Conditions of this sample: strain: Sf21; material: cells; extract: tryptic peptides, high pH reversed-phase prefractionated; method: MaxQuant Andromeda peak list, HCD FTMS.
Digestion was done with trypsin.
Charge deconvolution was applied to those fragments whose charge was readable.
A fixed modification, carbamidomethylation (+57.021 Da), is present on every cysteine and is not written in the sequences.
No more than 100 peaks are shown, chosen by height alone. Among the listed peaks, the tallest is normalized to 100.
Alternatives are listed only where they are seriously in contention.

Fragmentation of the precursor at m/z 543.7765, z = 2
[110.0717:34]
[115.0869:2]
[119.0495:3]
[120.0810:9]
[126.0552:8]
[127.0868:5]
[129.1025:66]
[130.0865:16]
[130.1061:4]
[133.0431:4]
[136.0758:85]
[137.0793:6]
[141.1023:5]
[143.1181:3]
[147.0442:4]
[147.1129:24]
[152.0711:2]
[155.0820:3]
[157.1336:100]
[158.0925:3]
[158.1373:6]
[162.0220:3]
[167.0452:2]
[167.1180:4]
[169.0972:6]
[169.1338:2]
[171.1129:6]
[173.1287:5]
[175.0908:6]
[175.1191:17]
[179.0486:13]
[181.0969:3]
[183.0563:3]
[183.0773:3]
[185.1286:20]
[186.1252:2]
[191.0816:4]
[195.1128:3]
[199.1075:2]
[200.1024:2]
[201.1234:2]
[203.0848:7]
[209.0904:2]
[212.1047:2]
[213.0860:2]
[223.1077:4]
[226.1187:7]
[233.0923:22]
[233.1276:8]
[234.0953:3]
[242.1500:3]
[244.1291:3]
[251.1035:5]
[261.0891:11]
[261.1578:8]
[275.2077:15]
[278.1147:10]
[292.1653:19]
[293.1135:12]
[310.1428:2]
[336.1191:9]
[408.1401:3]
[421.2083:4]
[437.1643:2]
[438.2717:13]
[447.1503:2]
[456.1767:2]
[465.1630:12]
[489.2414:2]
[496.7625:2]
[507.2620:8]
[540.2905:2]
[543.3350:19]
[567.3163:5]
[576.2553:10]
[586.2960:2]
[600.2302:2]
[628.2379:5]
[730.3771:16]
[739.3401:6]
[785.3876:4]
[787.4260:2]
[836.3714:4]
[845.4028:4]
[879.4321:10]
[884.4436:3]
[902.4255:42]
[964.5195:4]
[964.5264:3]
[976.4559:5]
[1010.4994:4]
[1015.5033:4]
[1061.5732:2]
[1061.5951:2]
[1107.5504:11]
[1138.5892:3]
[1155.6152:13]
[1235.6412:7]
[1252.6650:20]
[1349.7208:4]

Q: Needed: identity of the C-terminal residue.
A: Residue: lysine (K).

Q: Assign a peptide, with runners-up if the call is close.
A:
#1 ALGDYEYKK, 0.99

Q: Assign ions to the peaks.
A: [(147.1129, "y1+"), (275.2077, "y2+"), (438.2717, "y3+"), (567.3163, "y4+"), (730.3771, "y5+"), (845.4028, "y6+"), (902.4255, "y7+"), (1015.5033, "y8+"), (185.1286, "b2+"), (242.1500, "b3+"), (129.1025, "y1-H2O+"), (130.0865, "y1-NH3+"), (167.1180, "b2-H2O+"), (157.1336, "a2+"), (336.1191, "int(GDY)"), (408.1401, "int(DYE)"), (421.2083, "int(EYK)"), (456.1767, "int(YEY)"), (465.1630, "int(GDYE)"), (136.0758, "imm. Y"), (130.1061, "y1-H2O+ isotope"), (137.0793, "imm. Y isotope"), (158.1373, "a2+ isotope")]